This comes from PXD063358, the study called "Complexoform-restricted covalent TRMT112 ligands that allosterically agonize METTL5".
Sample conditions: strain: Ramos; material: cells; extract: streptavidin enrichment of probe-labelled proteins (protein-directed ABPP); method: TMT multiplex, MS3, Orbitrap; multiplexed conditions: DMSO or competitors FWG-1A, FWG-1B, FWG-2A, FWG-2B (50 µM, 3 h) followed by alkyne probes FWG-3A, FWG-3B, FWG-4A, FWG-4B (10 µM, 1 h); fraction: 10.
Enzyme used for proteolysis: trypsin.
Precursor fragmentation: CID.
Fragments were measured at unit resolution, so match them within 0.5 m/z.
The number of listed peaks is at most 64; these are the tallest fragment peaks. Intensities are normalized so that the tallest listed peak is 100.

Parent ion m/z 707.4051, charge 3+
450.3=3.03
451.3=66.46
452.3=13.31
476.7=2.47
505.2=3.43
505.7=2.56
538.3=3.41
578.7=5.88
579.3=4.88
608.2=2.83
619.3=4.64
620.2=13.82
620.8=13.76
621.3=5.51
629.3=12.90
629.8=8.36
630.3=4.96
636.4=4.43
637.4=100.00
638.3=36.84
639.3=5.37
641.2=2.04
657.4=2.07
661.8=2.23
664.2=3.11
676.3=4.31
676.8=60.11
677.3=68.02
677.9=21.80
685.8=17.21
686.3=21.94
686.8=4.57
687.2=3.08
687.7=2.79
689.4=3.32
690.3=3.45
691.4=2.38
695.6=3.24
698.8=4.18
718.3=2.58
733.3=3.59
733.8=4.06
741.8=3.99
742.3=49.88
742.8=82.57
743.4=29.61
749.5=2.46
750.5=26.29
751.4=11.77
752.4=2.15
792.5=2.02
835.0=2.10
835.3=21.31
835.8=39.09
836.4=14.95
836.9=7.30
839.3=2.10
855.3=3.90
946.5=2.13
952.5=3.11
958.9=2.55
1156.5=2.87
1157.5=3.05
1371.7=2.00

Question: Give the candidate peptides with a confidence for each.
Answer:
1) [TMTpro]-QDYQLGFTLIWK[TMTpro]	confident, 99%

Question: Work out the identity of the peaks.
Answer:
* 451.3 = y1
* 452.3 = y1+i
* 505.2 = b6(2+)
* 620.2 = b8-H2O(2+) or y2-NH3
* 629.3 = b8(2+)
* 637.4 = y2
* 638.3 = y2+i
* 676.8 = b9-H2O(2+)
* 686.3 = b9(2+)
* 742.8 = b10(2+)
* 750.5 = y3
* 751.4 = y3+i
* 835.8 = b11(2+)
* 839.3 = b4
* 952.5 = b5
* 1156.5 = b7

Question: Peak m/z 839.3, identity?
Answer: Identity of m/z 839.3: b4 - the first 4 residues (QDYQ), charge 1+.

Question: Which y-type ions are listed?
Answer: y1, y2 and y3.